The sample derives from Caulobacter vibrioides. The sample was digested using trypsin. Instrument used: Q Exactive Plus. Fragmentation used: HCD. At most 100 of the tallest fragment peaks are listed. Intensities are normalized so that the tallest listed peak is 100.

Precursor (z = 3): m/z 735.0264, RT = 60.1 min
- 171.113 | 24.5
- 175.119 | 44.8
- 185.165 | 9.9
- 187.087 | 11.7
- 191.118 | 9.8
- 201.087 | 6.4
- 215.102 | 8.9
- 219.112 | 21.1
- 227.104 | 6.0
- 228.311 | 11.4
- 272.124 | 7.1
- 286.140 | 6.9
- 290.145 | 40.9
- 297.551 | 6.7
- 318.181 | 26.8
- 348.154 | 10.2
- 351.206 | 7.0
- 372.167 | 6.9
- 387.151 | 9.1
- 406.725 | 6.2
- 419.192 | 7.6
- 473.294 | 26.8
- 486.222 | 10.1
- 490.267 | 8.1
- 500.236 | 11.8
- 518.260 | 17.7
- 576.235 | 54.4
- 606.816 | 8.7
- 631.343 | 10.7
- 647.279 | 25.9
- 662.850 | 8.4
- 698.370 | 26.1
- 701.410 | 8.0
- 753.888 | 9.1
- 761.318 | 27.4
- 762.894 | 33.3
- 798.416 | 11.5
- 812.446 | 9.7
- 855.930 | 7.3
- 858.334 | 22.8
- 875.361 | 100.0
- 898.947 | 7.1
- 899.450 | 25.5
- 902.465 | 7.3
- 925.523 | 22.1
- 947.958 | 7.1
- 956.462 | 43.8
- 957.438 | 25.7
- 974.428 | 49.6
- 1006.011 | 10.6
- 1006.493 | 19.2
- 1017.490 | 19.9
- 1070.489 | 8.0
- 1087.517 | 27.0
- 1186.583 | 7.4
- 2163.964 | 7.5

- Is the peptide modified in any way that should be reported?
  No, there is none to report.

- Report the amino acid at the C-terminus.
  It is arginine (R).

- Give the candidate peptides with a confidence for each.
  AVFAEIGDVDVLVNNAGNDDR
Certainty: very strong, 99%

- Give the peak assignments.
  b2 171.11
y1 175.12
FA-CO internal 191.12
AE internal 201.09
DV internal 215.10
FA internal 219.11
GDV internal 272.12
IGD internal 286.14
y2 290.15
b3 318.18
FAE internal 348.15
GDVD internal 387.15
a5 490.27
b5 518.26
y5 576.24
b6 631.34
y6 647.28
y7 761.32
y8-NH3 858.33
y8 875.36
b9 902.47
y9 974.43
b10 1017.49
y10-NH3 1070.49
y10 1087.52
y11 1186.58

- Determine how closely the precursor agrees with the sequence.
  The expected m/z is 735.0257, making the error +0.9 ppm.

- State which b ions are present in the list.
  b2, b3, b5, b6, b9 and b10.

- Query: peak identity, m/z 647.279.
  The signal at m/z 647.279 corresponds to y6, namely the last 6 residues (AGNDDR), charge 1+.

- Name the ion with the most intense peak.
  The annotation at m/z 875.361 is y8, which stands for the last 8 residues (NNAGNDDR), charge 1+.